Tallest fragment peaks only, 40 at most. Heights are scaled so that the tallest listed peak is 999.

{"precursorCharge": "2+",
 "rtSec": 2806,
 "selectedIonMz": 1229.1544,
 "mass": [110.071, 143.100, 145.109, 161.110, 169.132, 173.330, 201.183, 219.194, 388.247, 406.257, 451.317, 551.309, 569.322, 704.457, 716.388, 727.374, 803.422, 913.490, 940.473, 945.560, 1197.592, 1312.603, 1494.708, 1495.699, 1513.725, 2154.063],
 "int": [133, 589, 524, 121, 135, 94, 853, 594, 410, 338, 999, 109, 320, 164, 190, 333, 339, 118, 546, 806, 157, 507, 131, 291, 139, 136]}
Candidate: (+304.21)-TYFSHWADLSPGSGPVK(+304.21), almost certain
Formula: C100[13C]14H169N27[15N]2O31; Theoretical neutral mass: 2456.2950 Da; Error: -0.3 ppm; Intensity explained: 52%; Bonds covered: 10 of 16; From protein: Hemoglobin subunit alpha (Q8JH84); Location: 42-58; Organism: Ctenopharyngodon idella
Annotation: 110.071 -> imm H; 406.257 -> b1; 451.317 -> y1; 551.309 -> b2-H2O; 569.322 -> b2; 704.457 -> y4; 716.388 -> b3; 803.422 -> b4; 940.473 -> b5; 945.560 -> y7; 1197.592 -> b7; 1312.603 -> b8; 1494.708 -> b10-H2O

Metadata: Proteolysis: trypsin. These spectra were measured on Q Exactive.